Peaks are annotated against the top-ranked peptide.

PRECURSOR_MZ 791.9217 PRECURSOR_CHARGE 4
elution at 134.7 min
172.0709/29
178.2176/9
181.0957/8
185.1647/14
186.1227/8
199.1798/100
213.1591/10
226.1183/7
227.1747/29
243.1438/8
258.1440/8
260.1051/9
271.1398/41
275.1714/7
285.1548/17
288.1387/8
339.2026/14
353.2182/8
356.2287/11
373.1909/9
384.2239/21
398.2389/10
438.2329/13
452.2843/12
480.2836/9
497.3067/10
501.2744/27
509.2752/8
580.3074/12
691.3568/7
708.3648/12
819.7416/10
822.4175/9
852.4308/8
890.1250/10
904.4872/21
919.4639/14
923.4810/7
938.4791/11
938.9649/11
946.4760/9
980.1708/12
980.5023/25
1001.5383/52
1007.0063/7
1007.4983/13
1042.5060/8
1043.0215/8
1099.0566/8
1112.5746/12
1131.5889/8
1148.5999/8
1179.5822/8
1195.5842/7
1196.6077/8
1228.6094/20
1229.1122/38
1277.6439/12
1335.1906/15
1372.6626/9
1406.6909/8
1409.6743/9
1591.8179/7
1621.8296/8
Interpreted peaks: {"275.17": "y2 +QK", "438.23": "y3 +Y", "509.28": "y4 +A", "580.31": "y5 +A", "708.36": "y6 +Q", "904.49": "y8 +PV", "1001.54": "y9 +P", "501.27": "y9²⁺", "1277.64": "y11 +FT(+27.99)", "1406.69": "y12 +E", "1591.82": "y14 +GK", "938.48": "y16²⁺ +HF", "1007.01": "y17²⁺ +H", "1099.06": "y19²⁺ +LA", "1148.60": "y20²⁺ +V", "1228.61": "y21²⁺ +C(+57.02)", "852.43": "y22³⁺ +V", "890.13": "y23³⁺ +L", "980.17": "y26³⁺ +GNV", "227.17": "b2 +LL", "398.24": "b4 +GN", "497.31": "b5 +V", "258.14": "y2-NH3", "1112.57": "y10-H2O", "480.28": "b5-NH3", "199.18": "a2", "172.07": "internal-GN", "185.16": "internal-VL-CO", "186.12": "internal-GK", "213.16": "internal-VL", "260.11": "internal-VC(+57.02)", "271.14": "internal-GNV", "285.15": "internal-LGN", "373.19": "internal-LVC(+57.02)", "384.22": "internal-LGNV", "980.50": "y26³⁺ isotope", "1229.11": "y21²⁺ isotope"}
Assignment: LLGNVLVC(+57.02)VLAHHFGKEFT(+27.99)PPVQAAYQK
Match probability: 90%
Modified residues: carbamidomethylation on C8 and formylation on T19
Theoretical neutral mass: 3163.6641 Da
Explained intensity: 72%
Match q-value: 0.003
Protein's organism: Homo sapiens
Measured neutral mass: 3163.658 Da

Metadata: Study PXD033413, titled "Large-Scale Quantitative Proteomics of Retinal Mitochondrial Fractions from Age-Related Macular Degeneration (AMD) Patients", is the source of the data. Organism(s): Homo sapiens. Sample details: material: retinal pigment epithelium, organelle-enriched fraction; clinical group: no AMD (Minnesota Grading System stage 1). Proteolytic enzyme: trypsin. Instrument for these spectra: Orbitrap Fusion Lumos.